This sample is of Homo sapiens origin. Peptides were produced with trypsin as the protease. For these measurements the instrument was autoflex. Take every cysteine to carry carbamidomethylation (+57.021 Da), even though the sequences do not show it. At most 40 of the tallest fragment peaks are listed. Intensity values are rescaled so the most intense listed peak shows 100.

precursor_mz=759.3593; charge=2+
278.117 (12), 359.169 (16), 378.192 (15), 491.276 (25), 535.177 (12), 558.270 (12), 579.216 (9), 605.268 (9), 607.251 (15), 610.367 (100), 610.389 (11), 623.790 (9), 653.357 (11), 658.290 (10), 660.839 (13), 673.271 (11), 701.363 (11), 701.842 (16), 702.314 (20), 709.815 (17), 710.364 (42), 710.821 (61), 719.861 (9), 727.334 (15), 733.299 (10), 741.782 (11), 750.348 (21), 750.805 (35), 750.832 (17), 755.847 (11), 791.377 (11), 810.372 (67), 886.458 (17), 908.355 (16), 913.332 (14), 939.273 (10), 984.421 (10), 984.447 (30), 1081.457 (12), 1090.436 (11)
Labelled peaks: y_5+ = 610.367, y_6+ +T[+79.9663] = 791.377, y_11++ = 623.790, y_12++ +R = 701.842, b_3+ +DRS = 359.169, b_7+ = 727.334, b_8+ +T[+79.9663] = 908.355, b_8-H3PO4+ = 810.372, parent-H3PO4++ = 710.364, parent-H2O++ = 750.348, parent-NH3++ = 750.832
Ranked matches:
1) DRSPAAET[+79.9663]PPLQR | fairly confident, 90%
Elemental formula: C60H101N20O24P | Calculated mass: 1516.7035 Da | Mass error: +0.3 ppm | Explained intensity: 42% | Backbone bonds with an ion: 5 of 12 | Protein: Epidermal growth factor receptor kinase substrate 8-like protein 1 (EPS8L1, Q8TE68) | Protein's organism: Homo sapiens | Residues the ladder does not order: P4-E7, P9-R13